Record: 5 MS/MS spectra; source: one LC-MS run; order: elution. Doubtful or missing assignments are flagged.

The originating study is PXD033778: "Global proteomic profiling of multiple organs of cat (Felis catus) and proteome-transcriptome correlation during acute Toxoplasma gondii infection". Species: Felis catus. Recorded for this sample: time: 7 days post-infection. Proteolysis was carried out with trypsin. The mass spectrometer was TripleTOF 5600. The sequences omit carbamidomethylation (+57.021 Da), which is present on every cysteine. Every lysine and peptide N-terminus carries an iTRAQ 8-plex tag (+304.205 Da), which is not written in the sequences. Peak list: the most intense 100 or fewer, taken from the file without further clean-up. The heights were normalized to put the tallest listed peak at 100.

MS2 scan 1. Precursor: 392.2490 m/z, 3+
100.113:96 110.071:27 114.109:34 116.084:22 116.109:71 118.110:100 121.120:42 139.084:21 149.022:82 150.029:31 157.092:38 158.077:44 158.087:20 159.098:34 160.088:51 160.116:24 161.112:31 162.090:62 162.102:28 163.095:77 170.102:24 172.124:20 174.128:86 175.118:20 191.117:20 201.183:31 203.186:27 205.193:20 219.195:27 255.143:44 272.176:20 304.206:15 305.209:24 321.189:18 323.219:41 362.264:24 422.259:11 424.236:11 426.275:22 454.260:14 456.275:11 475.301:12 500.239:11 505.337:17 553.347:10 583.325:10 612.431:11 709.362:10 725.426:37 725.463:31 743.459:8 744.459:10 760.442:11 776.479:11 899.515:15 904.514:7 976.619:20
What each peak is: -
Shortlist: not identified

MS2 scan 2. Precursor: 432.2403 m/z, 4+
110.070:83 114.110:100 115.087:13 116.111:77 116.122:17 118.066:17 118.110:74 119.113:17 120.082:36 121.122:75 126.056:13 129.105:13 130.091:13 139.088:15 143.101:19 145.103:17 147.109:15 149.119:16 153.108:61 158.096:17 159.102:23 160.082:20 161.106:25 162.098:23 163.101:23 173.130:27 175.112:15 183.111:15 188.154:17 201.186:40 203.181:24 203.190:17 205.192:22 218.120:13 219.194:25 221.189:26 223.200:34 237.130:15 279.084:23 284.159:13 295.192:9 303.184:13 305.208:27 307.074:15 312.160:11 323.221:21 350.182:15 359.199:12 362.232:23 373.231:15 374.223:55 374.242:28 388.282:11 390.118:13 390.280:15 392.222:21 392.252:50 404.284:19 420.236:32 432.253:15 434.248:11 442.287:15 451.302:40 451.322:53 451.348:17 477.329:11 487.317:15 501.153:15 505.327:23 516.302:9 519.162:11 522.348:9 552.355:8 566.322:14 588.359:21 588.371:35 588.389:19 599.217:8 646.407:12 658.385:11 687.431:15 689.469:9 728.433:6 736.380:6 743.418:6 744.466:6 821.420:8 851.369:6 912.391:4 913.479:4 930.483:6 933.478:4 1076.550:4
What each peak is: -
Shortlist: not identified

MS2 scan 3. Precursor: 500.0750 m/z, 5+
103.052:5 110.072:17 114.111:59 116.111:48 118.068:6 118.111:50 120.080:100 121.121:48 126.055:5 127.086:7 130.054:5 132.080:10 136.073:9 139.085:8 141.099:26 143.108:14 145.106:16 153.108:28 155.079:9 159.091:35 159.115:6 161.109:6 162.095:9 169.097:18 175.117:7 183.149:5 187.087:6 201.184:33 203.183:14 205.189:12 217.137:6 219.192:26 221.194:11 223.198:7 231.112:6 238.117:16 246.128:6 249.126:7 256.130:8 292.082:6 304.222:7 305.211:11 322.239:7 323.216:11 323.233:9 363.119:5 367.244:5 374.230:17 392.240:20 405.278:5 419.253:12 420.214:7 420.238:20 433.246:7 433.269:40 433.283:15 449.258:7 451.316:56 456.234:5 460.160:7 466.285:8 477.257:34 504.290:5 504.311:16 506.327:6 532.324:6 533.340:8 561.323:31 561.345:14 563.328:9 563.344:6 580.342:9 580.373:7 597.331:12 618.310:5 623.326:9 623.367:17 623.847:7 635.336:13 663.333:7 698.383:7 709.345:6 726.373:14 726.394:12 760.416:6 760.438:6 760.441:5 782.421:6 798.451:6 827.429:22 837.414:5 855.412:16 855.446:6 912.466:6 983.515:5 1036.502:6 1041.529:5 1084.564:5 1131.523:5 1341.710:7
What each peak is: -
Shortlist: unidentified

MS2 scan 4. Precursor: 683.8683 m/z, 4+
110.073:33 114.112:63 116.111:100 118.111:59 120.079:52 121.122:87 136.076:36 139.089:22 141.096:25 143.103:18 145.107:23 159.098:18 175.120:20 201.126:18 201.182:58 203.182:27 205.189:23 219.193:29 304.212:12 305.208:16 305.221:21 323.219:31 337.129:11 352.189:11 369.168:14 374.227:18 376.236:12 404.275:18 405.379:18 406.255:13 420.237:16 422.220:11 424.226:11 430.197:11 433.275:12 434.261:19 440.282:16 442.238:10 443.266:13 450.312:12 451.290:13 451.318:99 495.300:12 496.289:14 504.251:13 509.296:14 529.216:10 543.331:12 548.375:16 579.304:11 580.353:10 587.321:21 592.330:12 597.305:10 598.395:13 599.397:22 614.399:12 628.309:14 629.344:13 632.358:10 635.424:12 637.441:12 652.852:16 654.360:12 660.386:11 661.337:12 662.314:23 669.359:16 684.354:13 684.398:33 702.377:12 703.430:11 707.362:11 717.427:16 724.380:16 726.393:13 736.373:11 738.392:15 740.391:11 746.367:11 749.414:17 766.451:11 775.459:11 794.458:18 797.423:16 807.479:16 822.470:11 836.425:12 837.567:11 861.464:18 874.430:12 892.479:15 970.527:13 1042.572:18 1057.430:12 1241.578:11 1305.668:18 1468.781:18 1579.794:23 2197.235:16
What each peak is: -
Shortlist: no peptide assigned

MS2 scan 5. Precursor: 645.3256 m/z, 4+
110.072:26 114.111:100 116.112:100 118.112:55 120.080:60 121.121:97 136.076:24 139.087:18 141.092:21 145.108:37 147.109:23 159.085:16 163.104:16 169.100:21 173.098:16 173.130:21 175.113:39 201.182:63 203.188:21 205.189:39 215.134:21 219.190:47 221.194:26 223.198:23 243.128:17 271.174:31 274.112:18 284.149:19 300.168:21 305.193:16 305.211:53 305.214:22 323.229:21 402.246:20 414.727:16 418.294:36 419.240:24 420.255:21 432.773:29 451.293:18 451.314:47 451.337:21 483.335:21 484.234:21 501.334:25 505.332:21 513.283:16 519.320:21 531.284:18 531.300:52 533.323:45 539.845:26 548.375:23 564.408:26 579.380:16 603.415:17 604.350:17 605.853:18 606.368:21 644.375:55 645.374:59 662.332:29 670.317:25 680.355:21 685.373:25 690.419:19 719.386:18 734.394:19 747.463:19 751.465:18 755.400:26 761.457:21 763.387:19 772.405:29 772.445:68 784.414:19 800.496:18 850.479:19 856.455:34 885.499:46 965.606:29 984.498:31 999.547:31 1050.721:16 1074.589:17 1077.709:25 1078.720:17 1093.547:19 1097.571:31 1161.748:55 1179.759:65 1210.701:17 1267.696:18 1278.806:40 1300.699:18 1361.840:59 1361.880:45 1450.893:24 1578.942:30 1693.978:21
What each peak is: -
Shortlist: no confident match